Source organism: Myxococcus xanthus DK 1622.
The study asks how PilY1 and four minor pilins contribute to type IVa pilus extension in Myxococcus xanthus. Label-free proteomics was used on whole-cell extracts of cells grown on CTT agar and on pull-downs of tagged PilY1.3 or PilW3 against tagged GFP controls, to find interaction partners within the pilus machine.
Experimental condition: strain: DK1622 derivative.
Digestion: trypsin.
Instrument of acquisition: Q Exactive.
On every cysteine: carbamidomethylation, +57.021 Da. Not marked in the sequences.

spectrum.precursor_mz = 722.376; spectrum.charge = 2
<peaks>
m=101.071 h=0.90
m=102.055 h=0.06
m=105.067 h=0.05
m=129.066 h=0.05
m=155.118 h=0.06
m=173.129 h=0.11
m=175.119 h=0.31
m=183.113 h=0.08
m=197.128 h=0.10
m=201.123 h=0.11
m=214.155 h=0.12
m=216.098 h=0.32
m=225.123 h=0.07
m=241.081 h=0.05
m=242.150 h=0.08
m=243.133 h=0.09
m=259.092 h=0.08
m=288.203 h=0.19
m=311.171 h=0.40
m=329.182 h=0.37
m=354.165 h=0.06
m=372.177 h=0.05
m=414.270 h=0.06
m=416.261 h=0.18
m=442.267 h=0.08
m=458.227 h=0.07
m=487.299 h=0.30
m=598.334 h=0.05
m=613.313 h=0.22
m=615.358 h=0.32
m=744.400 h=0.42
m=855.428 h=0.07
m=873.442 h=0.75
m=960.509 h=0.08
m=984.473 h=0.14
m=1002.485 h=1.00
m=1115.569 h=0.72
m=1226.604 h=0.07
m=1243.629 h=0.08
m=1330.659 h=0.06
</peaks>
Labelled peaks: 1002.485 is y8; 101.071 is imm Q; 873.442 is y7; 1115.569 is y9; 744.400 is y6; 311.171 is b3-H2O; 329.182 is b3; 615.358 is y5; 216.098 is int SQ; 175.119 is y1; 487.299 is y4; 613.313 is y10-H2O^2; 288.203 is y2; 416.261 is y3; 984.473 is y8-H2O; 214.155 is int QL-CO; 173.129 is a2; 201.123 is b2; 243.133 is int LE; 442.267 is b4; 1243.629 is y10; 242.150 is int QL; 259.092 is int EE; 183.113 is b2-H2O; 855.428 is y7-H2O; 458.227 is int SQLE; 1226.604 is y10-NH3; 225.123 is int LE-H2O; 102.055 is imm E; 354.165 is int LEE-H2O; 414.270 is a4; 1330.659 is y11; 241.081 is int EE-H2O; 598.334 is y5-NH3; 372.177 is int LEE
Peptide: LSQLEEEQAQLR (99%)
Mods: none
Intensity explained: 96%
Cleavages seen: 11 of 11
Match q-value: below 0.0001
Protein match: CheW4A (cheW4A, Q8KQ65)
Neutral mass: 1442.737 Da